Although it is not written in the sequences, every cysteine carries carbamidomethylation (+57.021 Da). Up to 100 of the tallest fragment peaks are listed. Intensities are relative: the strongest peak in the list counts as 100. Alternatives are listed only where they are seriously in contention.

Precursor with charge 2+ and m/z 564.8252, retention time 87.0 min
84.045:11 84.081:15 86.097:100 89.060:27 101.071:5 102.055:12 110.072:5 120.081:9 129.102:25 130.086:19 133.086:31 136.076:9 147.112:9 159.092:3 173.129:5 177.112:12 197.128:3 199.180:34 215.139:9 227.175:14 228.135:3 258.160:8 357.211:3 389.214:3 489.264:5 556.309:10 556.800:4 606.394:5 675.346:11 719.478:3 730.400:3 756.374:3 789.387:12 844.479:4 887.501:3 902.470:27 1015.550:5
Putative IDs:
#1 IILNWDQVK | 0.99
Modifications: none; Molecular formula: C53H85N13O14; Calculated monoisotopic mass: 1127.6339 Da; Precursor error: +1.7 ppm; Explained intensity: 66%; Backbone bonds with an ion: 6 of 8; Precursor neutral mass: 1127.636 Da; Order taken from the database: D6-V8
Fragment ions: 84.045 immonium Q-NH3, 84.081 immonium K-NH3, 86.097 immonium L/I, 101.071 immonium Q, 129.102 y1-H2O, 130.086 y1-NH3, 147.112 y1, 159.092 immonium W, 199.180 a2, 227.175 b2, 228.135 internal LN, 357.211 y3-NH3, 489.264 y4, 556.309 prec-NH3++, 675.346 y5, 789.387 y6, 902.470 y7, 1015.550 y8

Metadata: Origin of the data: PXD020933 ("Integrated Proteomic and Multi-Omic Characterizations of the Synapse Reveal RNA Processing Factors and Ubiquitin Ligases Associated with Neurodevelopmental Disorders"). The study covers Homo sapiens and Mus musculus. Experimental condition: material: fetal cortex; time: third trimester; extract: postsynaptic density fraction. The protease here was trypsin. Instrument: Q Exactive, HCD.